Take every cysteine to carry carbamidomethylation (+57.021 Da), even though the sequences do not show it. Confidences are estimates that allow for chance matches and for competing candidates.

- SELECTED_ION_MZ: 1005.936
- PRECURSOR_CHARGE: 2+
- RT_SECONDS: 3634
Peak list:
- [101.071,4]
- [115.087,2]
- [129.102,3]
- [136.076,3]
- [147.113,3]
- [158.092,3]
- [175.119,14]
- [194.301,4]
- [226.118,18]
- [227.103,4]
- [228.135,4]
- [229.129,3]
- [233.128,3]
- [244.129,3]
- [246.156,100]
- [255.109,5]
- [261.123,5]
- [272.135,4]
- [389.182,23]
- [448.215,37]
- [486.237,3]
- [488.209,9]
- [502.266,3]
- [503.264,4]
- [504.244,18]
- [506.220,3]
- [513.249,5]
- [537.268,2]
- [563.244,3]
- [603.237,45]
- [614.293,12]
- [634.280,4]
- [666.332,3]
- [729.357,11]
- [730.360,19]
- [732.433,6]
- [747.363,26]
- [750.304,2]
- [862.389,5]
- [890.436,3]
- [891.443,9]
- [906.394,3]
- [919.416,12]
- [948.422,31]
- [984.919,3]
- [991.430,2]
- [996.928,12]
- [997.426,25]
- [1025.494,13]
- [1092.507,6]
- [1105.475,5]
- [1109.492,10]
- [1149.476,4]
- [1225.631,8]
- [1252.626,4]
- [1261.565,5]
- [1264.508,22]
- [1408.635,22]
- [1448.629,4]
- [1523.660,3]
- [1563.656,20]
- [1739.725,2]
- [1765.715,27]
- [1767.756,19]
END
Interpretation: DRSEDFGVNEDLADSDAR
Certainty: 99%
Other candidates: nothing close
Mods: none; Theoretical neutral mass: 2009.8563 Da; Intensity explained: 65%; From protein: Annexin A1 (ANXA1, P04083); Location: 187-204; Taxon: Homo sapiens
Labelled peaks:
ion	m/z
y1	175.12
y2	246.16
y4	448.22
y5	563.24
y6	634.28
y7	747.36
y8	862.39
y9	991.43
y10	1105.48
y12	1261.57
y13	1408.64
y14	1523.66
y16	1739.73
y17++	948.42
b2	272.14
b4	488.21
b5	603.24
b6	750.30
b8	906.39
b10	1149.48
b11	1264.51
b13	1448.63
b14	1563.66
b16	1765.72
y1-NH3	158.09
y2-NH3	229.13
y7-H2O	729.36
b2-NH3	255.11
parent-H2O++	996.93
parent-NH3++	997.43

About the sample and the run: The sample derives from Homo sapiens. Sample details: material: saliva; clinical group: healthy; fraction: 6. Fragmentation by HCD.